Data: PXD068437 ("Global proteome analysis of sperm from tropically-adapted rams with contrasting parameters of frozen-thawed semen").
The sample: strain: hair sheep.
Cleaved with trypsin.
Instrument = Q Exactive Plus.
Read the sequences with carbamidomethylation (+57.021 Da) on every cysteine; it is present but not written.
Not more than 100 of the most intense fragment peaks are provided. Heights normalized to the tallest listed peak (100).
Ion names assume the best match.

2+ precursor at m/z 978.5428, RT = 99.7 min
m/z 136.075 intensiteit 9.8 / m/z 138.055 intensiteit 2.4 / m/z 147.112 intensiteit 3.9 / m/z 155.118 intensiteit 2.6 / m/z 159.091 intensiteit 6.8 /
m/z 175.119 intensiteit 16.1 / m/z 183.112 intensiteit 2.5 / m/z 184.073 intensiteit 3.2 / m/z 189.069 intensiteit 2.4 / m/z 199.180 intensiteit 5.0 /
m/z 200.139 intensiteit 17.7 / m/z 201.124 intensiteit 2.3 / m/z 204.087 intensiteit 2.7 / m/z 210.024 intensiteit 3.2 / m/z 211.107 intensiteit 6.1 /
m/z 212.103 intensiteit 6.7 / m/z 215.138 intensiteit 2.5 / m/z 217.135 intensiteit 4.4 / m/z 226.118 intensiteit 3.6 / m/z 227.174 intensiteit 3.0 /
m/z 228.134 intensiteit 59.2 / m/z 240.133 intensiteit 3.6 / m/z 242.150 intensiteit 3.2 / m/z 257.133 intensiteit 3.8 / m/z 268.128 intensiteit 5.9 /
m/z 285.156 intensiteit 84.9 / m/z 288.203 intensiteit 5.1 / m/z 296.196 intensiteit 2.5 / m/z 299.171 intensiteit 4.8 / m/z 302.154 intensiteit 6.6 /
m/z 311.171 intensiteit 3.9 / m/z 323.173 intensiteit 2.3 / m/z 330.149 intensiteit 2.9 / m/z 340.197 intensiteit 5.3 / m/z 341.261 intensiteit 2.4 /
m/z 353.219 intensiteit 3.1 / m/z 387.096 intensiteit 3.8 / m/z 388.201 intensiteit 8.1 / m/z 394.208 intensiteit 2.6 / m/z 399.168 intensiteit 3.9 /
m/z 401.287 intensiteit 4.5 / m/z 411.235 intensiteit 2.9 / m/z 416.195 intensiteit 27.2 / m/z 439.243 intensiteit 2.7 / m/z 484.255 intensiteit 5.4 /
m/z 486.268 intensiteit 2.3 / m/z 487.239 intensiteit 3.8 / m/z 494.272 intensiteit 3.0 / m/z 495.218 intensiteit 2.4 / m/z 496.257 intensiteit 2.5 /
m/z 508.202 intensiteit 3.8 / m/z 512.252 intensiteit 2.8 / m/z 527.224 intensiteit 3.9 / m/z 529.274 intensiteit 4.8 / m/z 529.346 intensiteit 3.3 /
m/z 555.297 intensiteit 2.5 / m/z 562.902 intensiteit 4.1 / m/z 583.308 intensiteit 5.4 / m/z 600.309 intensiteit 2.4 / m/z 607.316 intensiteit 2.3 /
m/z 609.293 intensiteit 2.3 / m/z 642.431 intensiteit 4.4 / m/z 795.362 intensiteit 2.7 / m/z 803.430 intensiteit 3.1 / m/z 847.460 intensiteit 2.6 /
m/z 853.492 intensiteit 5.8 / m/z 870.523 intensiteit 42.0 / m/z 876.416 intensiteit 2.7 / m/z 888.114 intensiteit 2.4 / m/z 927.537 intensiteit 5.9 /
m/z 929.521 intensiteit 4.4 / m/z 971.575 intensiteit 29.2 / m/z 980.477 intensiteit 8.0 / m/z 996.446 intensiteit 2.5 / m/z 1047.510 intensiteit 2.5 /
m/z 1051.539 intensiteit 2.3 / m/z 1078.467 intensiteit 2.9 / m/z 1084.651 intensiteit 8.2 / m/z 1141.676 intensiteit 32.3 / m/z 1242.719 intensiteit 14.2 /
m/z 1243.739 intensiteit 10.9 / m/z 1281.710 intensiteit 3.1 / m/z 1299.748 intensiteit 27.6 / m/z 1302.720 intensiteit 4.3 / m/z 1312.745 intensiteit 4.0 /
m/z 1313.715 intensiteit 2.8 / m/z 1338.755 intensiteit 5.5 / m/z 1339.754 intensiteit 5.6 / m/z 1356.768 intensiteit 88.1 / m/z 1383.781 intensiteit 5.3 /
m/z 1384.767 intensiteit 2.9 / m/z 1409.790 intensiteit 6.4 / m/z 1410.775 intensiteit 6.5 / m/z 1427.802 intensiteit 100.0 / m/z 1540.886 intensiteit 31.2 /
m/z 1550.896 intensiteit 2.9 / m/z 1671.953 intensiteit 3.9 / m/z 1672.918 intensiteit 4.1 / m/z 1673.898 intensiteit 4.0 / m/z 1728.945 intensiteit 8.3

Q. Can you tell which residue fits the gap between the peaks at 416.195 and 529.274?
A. With a residue mass of 113.084, leucine or isoleucine (L/I) matches the gap of 113.079.

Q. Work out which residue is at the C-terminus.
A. R, arginine.

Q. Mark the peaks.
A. y1 (175.119), y2 (288.203), y3 (401.287), y4 (529.346), y5 (642.431), y7 (870.523), y8 (971.575), y9 (1084.651), y10 (1141.676), y11 (1242.719), y12 (1299.748), y13 (1356.768), y14 (1427.802), y15 (1540.886), y17 (1728.945), b2 (228.134), b3 (285.156), b4 (416.195), b5 (529.274), b6 (600.309), y7-NH3 (853.492), y13-H2O (1338.755), y13-NH3 (1339.754), y14-H2O (1409.790), y14-NH3 (1410.775), b2-NH3 (211.107), b3-NH3 (268.128), b4-NH3 (399.168), b5-NH3 (512.252), a2 (200.139), a4 (388.201), int. GM (189.069), int. LI-CO (199.180), int. IT (215.138), int. LI (227.174), int. LQ (242.150), int. IAGG (299.171), int. LGM (302.154), int. TPM (330.149)

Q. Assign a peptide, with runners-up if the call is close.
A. NLGMIAGGTGITPMLQLIR [firm, 99%]

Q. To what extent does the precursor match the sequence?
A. Theory gives m/z 978.5421; the error is then +0.7 ppm.

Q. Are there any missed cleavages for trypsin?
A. Missed sites: 0.

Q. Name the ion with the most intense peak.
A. The peak at m/z 1427.802 belongs to y14, i.e. the last 14 residues (AGGTGITPMLQLIR), charge 1+.

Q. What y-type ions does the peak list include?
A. y1, y2, y3, y4, y5, y7, y8, y9, y10, y11, y12, y13, y14, y15 and y17.